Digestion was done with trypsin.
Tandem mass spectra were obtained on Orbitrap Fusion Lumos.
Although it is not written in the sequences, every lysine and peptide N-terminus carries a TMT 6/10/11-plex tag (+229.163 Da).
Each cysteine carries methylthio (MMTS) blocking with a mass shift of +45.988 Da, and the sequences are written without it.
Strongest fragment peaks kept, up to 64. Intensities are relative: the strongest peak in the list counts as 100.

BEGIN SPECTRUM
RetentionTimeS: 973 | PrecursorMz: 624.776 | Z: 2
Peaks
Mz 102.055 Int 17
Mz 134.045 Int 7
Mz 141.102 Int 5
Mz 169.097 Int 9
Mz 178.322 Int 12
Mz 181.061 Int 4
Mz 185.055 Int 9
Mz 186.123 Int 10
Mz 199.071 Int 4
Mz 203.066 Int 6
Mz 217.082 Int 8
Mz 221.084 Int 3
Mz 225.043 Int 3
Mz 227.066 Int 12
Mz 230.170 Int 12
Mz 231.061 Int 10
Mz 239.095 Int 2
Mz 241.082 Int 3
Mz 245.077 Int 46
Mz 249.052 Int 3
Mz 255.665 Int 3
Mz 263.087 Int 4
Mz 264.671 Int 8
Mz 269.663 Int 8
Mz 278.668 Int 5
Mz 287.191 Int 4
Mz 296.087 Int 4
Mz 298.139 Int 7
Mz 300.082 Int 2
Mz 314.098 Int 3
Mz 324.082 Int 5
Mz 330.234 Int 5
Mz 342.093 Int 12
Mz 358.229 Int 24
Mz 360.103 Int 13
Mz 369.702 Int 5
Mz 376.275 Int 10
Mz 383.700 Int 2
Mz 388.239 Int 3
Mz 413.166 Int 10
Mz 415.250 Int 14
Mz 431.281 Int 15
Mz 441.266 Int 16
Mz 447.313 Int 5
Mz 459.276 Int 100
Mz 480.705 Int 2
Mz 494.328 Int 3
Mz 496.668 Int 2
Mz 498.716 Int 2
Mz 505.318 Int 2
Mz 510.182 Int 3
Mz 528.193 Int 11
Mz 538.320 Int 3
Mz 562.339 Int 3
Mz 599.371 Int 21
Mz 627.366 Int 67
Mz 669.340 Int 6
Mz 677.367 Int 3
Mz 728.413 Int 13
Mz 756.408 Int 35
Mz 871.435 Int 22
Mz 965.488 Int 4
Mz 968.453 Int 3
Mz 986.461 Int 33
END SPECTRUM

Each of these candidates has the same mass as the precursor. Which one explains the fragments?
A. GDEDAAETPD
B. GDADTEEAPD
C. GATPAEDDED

C, GATPAEDDED.

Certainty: very strong
Marked peaks:
134.05  y1
263.09  y2
287.19  b1
358.23  b2
459.28  b3
627.37  b5
756.41  b6
871.44  b7
986.46  b8
245.08  y2-H2O
360.10  y3-H2O
441.27  b3-H2O
538.32  b4-H2O
968.45  b8-H2O
330.23  a2
431.28  a3
599.37  a5
728.41  a6
141.10  int. PA-CO
169.10  int. PA
203.07  int. DD-CO
231.06  int. DD
298.14  int. PAE
413.17  int. PAED
528.19  int. PAEDD
102.06  imm(E)
230.17  intact tag